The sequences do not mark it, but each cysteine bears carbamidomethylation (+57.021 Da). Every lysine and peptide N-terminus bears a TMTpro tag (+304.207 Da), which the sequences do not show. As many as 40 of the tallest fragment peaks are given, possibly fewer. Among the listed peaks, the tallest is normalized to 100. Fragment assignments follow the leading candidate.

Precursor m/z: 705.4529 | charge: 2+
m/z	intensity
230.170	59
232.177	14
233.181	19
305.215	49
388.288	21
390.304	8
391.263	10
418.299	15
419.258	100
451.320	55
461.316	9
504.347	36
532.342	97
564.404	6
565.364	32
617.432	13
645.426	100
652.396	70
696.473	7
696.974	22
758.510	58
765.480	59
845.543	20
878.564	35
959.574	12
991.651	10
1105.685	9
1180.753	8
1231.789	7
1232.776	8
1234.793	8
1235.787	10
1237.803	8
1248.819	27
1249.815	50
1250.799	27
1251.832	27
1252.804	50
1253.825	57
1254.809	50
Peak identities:
m/z 451.320: y1
m/z 565.364: y2
m/z 652.396: y3
m/z 765.480: y4
m/z 878.564: y5
m/z 991.651: y6
m/z 419.258: b1
m/z 532.342: b2
m/z 645.426: b3
m/z 758.510: b4
m/z 845.543: b5
m/z 391.263: a1
m/z 504.347: a2
m/z 617.432: a3
m/z 305.215: whole tag
Matches: {"NIILSNK": 0.99}
Chemical formula: C51[13C]14H114N12[15N]4O17; Backbone bonds with an ion: 6 of 6; Protein's organism: Homo sapiens; Order not fixed by the main ion series: none

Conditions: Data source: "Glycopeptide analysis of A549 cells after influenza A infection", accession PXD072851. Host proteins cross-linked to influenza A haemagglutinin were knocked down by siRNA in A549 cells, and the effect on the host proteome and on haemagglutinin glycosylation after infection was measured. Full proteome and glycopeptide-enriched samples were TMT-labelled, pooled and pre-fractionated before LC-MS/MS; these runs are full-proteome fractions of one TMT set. Sample details: organism: Homo sapiens; influenza A virus; strain: A549; material: cells; fraction: F13. The sample was digested using trypsin. Fragmentation was done with HCD.